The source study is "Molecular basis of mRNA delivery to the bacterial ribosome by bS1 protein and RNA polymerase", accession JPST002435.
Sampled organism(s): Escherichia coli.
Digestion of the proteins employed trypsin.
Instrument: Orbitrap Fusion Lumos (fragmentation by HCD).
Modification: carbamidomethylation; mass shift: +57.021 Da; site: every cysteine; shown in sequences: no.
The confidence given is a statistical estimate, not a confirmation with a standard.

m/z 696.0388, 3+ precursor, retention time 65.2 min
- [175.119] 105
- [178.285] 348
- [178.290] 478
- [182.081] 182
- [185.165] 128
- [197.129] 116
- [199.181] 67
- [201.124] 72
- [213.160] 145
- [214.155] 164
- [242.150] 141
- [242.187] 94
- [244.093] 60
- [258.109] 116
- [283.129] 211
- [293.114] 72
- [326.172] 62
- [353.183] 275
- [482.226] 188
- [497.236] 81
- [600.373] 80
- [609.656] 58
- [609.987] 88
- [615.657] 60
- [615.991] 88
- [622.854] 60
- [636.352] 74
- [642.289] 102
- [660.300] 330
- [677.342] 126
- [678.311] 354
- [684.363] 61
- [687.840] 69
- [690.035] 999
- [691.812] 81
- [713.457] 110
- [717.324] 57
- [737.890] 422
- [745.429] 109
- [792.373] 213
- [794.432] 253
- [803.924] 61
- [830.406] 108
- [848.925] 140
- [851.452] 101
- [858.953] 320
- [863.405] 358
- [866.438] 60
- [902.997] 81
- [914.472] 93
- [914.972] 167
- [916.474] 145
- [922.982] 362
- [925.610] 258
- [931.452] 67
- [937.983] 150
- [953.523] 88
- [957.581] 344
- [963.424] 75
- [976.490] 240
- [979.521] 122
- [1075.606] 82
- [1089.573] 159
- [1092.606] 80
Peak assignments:
175.119: y1
214.155: a2
242.150: b2
244.093: int. AN(+0.98)G
258.109: int. QE
353.183: b3-NH3
482.226: b4-NH3
615.657: y17(3+)
615.991: y17(3+) 13C
677.342: y6
690.035: p-H2O(3+)
737.890: y14(2+)
792.373: y7
794.432: y15(2+)
858.953: y16(2+)
863.405: y8
866.438: b8-H2O
914.472: y17-NH3(2+)
914.972: y17-NH3(2+) 13C
922.982: y17(2+)
976.490: y9
979.521: y18(2+)
1089.573: y10
1092.606: b10-H2O
Proposed peptide: QIQEINTGILIAN(+0.98)GADMKR - 99%
PTMs: deamidation on N13 | Monoisotopic mass: 2085.0888 Da | Intensity explained: 49% | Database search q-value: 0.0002 | Protein match: Bifunctional protein GlmU (glmU, P0ACC8) | Protein positions: 164-182 | Neutral mass: 2085.095 Da